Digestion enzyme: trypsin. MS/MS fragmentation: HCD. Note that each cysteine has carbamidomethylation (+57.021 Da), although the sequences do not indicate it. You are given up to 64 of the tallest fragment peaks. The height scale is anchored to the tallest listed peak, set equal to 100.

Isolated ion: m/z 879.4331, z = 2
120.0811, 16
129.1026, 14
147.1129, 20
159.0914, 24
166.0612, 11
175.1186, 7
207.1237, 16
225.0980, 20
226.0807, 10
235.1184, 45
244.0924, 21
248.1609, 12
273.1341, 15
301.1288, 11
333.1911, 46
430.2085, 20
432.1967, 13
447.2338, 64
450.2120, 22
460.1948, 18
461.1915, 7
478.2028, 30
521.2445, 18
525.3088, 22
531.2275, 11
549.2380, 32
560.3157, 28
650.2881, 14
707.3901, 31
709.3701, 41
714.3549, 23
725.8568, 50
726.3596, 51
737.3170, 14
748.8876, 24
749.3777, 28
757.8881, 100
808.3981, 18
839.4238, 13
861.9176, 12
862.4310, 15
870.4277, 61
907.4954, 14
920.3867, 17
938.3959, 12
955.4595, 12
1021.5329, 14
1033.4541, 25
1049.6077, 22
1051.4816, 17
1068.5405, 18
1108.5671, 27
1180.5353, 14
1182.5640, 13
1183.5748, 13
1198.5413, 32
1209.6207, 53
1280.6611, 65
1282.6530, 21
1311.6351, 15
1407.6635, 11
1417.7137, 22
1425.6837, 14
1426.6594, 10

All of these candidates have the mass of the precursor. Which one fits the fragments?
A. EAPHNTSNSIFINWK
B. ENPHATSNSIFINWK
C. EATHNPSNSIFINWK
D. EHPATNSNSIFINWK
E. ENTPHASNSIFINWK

B fits best. Match counts for b and y ions: 17 for A, 23 for B, 15 for C, 15 for D and 17 for E.

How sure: 99%
Explained peaks:
y13++: 757.8881
y11: 1280.6611
y3: 447.2338
parent-H2O++: 870.4277
y10: 1209.6207
y2: 333.1911
int(PH): 235.1184
y12++: 709.3701
b5: 549.2380
b11: 1198.5413
y5: 707.3901
b4: 478.2028
y4: 560.3157
y13-NH3++: 749.3777
y9: 1108.5671
b10-H2O: 1033.4541
y13-H2O++: 748.8876
Imm-W: 159.0914
y12: 1417.7137
b2: 244.0924
y1: 147.1129
y3-NH3: 430.2085
b4-H2O: 460.1948
a5: 521.2445
b10: 1051.4816
b9-H2O: 920.3867
int(PH-CO): 207.1237
Imm-F: 120.0811
int(NW-CO): 273.1341
b12: 1311.6351
b11-H2O: 1180.5353
b13: 1425.6837
y7: 907.4954
b6: 650.2881
y8: 1021.5329
y1-H2O: 129.1026
b7: 737.3170
b9: 938.3959
b13-H2O: 1407.6635
int(NW): 301.1288
b5-H2O: 531.2275
b2-H2O: 226.0807
b9-NH3++: 461.1915